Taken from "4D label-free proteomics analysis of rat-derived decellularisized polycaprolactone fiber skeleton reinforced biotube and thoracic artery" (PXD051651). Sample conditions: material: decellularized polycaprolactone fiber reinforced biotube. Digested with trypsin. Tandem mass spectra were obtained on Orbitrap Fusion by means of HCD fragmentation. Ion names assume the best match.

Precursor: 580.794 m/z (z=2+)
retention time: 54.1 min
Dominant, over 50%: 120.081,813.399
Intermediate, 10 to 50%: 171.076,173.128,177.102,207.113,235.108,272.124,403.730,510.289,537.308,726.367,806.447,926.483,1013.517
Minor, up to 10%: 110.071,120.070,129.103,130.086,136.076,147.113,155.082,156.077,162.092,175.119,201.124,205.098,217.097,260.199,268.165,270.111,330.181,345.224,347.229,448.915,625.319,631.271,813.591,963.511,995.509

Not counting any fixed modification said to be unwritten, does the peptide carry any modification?
No, none to report.

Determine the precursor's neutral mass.
By the relation M = (m/z − 1.00728) × 2, M is 1159.573 Da.

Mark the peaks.
120.081 [F immonium]; 129.103 [y1-H2O]; 130.086 [y1-NH3]; 136.076 [Y immonium]; 147.113 [y1]; 173.128 [internal-SI-CO]; 201.124 [internal-SI]; 207.113 [a2]; 217.097 [b2-H2O]; 235.108 [b2]; 260.199 [y2]; 330.181 [b3-H2O]; 347.229 [y3]; 510.289 [y4]; 625.319 [y5]; 726.367 [y6]; 813.399 [y7]; 926.483 [y8]; 995.509 [y9-H2O]; 1013.517 [y9]

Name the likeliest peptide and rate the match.
  FSISTDYSLK [0.99]